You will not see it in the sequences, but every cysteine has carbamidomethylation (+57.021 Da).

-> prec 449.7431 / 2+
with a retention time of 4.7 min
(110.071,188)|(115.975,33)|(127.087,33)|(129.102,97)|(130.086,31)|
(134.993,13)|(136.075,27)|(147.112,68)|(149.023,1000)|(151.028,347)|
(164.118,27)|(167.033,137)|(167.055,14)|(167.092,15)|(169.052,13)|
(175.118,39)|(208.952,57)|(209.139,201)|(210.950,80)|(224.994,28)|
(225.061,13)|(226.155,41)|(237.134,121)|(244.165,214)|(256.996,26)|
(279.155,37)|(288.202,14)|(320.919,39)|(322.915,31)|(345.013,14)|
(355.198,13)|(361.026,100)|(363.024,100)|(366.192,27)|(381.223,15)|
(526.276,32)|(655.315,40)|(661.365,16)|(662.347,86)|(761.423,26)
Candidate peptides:
* HVFAAQ[Deamidated]PK: 99%
Modifications: deamidation on Q6; Calculated mass: 897.4709 Da; Precursor error: +0.9 ppm; Matched intensity: 34%; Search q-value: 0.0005; Species: Dictyostelium discoideum; Measured neutral mass: 897.472 Da
Ions assigned:
* 110.071 = immonium H
* 129.102 = y1-H2O+
* 130.086 = y1-NH3+
* 147.112 = y1+
* 209.139 = a2+
* 226.155 = y2-H2O+
* 237.134 = b2+
* 244.165 = y2+
* 355.198 = y3-H2O+
* 366.192 = b3-H2O+
* 526.276 = b5+
* 655.315 = b6+
* 662.347 = y6+
* 761.423 = y7+

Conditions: The study's record names Dictyostelium discoideum and Salmonella enterica subsp. enterica serovar Typhimurium str. 14028S. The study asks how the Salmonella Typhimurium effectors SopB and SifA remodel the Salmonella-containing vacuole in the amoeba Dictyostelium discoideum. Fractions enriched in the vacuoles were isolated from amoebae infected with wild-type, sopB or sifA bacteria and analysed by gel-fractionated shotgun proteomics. Sample conditions: fraction: gel slice 5. Digestion protease: trypsin. MS instrument: Q Exactive | fragmentation: HCD.